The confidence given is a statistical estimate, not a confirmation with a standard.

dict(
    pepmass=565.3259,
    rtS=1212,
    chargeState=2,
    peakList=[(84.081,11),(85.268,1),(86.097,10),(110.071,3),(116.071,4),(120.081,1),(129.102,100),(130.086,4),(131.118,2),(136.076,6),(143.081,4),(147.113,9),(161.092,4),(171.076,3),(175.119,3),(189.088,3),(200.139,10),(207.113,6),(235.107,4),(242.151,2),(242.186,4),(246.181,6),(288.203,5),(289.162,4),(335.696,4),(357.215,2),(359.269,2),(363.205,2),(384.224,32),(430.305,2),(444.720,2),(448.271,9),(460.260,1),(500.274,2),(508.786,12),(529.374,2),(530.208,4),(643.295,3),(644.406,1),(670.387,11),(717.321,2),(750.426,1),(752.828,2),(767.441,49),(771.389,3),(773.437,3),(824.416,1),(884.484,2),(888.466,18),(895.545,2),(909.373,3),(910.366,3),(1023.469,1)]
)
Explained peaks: 147.113 = y1 | 246.181 = y2 | 359.269 = y3 | 430.305 = y4 | 529.374 = y5 | 644.406 = y6 | 773.437 = y7 | 888.466 = y8 | 508.786 = y9++ | 242.186 = b2 | 357.215 = b3 | 771.389 = b7 | 884.484 = b8 | 129.102 = y1-H2O | 130.086 = y1-NH3 | 500.274 = y9-NH3++ | 84.081 = imm(K-NH3) | 86.097 = imm(L/I)
Top hit: LKDEDVAIVK
Reliability: very high, 99%
Could also be: none
Elemental formula: C50H88N12O17; Mass error: -1.6 ppm; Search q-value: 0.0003; Protein: Protein disulfide-isomerase (PSYICH_LOCUS4166, A0A9P0CMB4); Position in protein: 411-420; Measured neutral mass: 1128.637 Da

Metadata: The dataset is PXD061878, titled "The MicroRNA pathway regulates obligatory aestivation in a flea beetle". Organism(s): Psylliodes chrysocephalus. Experimental condition: material: whole body, adult females (pool of 4). Enzyme: trypsin. Data were collected with HCD fragmentation on Q Exactive.